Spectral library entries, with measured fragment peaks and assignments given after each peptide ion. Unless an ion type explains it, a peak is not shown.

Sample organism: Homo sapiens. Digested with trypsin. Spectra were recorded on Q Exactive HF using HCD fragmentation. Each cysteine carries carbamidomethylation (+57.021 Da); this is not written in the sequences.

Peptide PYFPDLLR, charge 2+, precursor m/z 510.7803
```text
120.081; 28 (imm F)
136.076; 23 (imm Y)
175.119; 17 (y1)
213.087; 4 (internal-PD)
233.128; 100 (a2)
261.123; 64 (b2)
307.187; 7 (y5 2+)
326.171; 8 (internal-PDL)
401.287; 30 (y3)
408.192; 3 (b3)
516.315; 7 (y4)
596.339; 5 (y5-NH3)
613.367; 74 (y5)
760.435; 60 (y6)
923.498; 37 (y7)
```
Confidence: 99%

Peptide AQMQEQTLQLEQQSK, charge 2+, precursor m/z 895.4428
```text
129.102; 39 (y1-H2O)
130.086; 29 (y1-NH3)
147.113; 42 (y1)
183.076; 29 (b2-NH3)
200.103; 100 (b2)
234.144; 16 (y2)
331.143; 17 (b3)
362.203; 11 (y3)
389.148; 13 (internal-MQE)
472.250; 12 (y4-H2O)
473.235; 18 (y4-NH3)
490.262; 21 (y4)
619.304; 43 (y5)
732.389; 44 (y6)
843.422; 20 (y7-NH3)
860.447; 23 (y7)
973.528; 26 (y8)
1074.577; 39 (y9)
1185.605; 11 (y10-NH3)
1202.637; 19 (y10)
1331.681; 22 (y11)
```
Confidence: 99%

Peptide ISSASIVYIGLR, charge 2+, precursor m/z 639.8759
```text
173.128; 88 (a2)
175.119; 17 (y1)
183.113; 19 (b2-H2O)
201.123; 55 (b2)
270.145; 25 (b3-H2O)
341.181; 18 (b4-H2O)
345.225; 20 (y3)
458.309; 16 (y4)
621.372; 60 (y5)
720.440; 100 (y6)
833.523; 36 (y7)
920.556; 65 (y8)
991.594; 25 (y9)
1078.629; 52 (y10)
1165.661; 44 (y11)
```
Confidence: 99%